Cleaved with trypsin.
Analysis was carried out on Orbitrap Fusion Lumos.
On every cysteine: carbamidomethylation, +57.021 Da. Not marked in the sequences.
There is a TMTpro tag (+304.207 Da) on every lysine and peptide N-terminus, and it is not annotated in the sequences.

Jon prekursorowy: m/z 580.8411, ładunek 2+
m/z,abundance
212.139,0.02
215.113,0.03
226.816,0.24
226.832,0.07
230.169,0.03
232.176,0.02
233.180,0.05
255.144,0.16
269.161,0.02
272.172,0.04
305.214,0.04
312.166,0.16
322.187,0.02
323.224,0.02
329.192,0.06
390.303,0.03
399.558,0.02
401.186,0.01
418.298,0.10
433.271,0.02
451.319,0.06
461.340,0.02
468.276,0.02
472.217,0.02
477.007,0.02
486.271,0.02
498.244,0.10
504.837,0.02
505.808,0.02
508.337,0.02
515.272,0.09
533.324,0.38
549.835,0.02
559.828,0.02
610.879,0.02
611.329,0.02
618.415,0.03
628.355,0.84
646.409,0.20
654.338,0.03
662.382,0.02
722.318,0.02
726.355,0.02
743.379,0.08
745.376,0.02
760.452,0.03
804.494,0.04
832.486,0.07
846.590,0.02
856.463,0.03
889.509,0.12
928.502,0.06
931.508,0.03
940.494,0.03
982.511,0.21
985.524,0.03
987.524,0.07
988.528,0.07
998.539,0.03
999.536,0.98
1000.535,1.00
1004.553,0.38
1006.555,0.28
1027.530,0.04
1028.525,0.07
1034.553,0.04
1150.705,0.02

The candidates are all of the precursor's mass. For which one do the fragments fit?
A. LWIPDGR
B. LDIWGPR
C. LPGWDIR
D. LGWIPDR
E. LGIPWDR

Choice B, LDIWGPR. Count the b and y ions that match: 2 for A, 10 for B, 2 for C, 2 for D and 2 for E.

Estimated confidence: 0.95
Peak annotations:
y2-NH3 255.14
y2 272.17
whole tag 305.21
y3-NH3 312.17
y3 329.19
a1 390.30
b1 418.30
internal DIWG 472.22
y4-NH3 498.24
y4 515.27
b2 533.32
y5-NH3 611.33
a3 618.42
y5 628.36
b3 646.41
y6-NH3 726.36
y6 743.38
a4 804.49
b4 832.49
b5 889.51